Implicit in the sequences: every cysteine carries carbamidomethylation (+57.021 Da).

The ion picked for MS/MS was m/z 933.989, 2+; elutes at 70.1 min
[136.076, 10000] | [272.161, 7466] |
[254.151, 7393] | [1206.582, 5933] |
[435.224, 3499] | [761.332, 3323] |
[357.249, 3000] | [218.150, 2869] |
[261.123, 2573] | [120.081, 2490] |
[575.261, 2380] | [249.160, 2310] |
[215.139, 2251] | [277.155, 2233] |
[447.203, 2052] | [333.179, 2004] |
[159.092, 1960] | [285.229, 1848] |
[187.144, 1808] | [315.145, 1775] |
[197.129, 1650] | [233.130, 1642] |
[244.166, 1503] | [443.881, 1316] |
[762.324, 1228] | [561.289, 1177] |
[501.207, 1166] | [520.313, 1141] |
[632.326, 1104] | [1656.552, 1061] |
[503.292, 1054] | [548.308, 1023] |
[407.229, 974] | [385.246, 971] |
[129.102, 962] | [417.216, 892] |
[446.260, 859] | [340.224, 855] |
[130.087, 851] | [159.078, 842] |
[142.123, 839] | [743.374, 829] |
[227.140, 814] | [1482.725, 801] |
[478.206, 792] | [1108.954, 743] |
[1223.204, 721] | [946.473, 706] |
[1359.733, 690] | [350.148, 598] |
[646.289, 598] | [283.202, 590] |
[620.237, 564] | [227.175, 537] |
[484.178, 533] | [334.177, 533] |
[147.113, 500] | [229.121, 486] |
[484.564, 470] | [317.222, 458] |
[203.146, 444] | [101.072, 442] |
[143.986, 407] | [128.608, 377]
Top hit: ITGIYLPYWQADIDAK
Confidence: 99%
PTMs: none; Monoisotopic mass: 1865.9564 Da; Matched intensity: 79%; Measured neutral mass: 1865.963 Da
Ions assigned: y1 +K at 147.113; y2 +A at 218.150; y3 +D at 333.179; y4 +I at 446.260; y5 +D at 561.289; y6 +A at 632.326; y8 +WQ at 946.473; y10 +PY at 1206.582; y12 +YL at 1482.725; b2 +IT at 215.139; b3 +G at 272.161; b4 +I at 385.246; b5 +Y at 548.308; y1-18 at 129.102; y1-17 at 130.087; b2-18 at 197.129; b3-18 at 254.151; a2 at 187.144; a3 at 244.166; a4 at 357.249; a5 at 520.313; internal TG at 159.078; internal PY-28 at 233.130; internal IY-28 at 249.160; internal PY at 261.123; internal IY at 277.155; internal WQ at 315.145; internal GIY at 334.177; internal YW at 350.148; internal TGIY at 435.224; internal PYW at 447.203; internal YWQ at 478.206; internal WQAD at 501.207; internal PYWQ at 575.261; internal PYWQAD at 761.332; imm(Q) at 101.072; imm(Y) at 136.076; imm(W) at 159.092

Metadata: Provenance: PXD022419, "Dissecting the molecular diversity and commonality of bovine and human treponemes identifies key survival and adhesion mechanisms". The sample: material: cell pellet. The peptides come from proteins digested with trypsin. Acquired on Q Exactive.